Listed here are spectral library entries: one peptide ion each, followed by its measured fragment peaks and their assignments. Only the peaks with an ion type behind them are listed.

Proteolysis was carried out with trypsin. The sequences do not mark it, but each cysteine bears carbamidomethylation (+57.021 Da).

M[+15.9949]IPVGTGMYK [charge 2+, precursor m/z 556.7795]
```
233.1376  999 = a(2);
852.4156  300 = y(8);
656.3076  255 = y(6);
310.1803  252 = y(2);
498.2479  230 = y(4);
755.3555  128 = y(7);
441.2325  127 = y(3);
599.2820  127 = y(5)
```
Estimated confidence: confident